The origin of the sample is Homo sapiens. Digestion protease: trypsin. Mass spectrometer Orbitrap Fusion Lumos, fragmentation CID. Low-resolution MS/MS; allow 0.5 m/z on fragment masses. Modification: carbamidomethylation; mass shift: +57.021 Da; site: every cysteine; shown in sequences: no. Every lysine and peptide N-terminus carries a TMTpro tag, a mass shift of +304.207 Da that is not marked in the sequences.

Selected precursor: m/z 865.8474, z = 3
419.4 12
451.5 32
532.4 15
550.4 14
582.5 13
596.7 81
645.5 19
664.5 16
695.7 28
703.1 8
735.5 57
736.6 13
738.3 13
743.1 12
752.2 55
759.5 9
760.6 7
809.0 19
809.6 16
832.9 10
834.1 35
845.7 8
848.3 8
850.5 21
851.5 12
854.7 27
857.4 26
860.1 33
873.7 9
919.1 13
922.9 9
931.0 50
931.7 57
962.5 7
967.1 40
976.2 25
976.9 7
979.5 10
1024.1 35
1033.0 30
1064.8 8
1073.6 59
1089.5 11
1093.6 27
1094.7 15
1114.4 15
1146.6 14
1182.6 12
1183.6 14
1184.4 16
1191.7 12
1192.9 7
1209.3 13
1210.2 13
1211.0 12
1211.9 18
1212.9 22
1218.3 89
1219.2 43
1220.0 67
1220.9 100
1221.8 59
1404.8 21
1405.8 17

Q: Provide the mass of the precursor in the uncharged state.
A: That works out to 2594.520 Da: (m/z − 1.00728) × 3.

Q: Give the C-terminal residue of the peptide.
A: It is lysine (K).

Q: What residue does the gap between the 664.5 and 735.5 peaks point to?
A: A difference of 71.0 is observed; it matches alanine (A), residue mass 71.0.

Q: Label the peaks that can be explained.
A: 451.5 (y1), 550.4 (y2), 664.5 (y3), 735.5 (y4), 850.5 (y5), 979.5 (y6), 1093.6 (y7), 1404.8 (y10), 703.1 (y10++), 919.1 (y11++), 976.2 (y12++), 1033.0 (y13++), 1089.5 (y14++), 419.4 (b1), 645.5 (b3), 759.5 (b4), 1191.7 (b5), 596.7 (b5++), 695.7 (b7++), 752.2 (b8++), 809.0 (b9++), 873.7 (b10++), 931.0 (b11++), 1024.1 (b13++), 1073.6 (b14++), 962.5 (y6-NH3), 743.1 (b8-H2O++), 532.4 (b2 or y2-H2O), 860.1 (prec-H2O+++), 736.6 (y4 isotope), 851.5 (y5 isotope), 1094.7 (y7 isotope), 1192.9 (b5 isotope), 1405.8 (y10 isotope)

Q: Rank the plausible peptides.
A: NIINKPTINEDANVK (firm)

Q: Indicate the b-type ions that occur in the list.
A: b1, b3, b4, b5, b7, b8, b9, b10, b11, b13 and b14.

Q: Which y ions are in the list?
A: y1, y2, y3, y4, y5, y6, y7, y10, y11, y12, y13 and y14.

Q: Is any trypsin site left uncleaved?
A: There are none.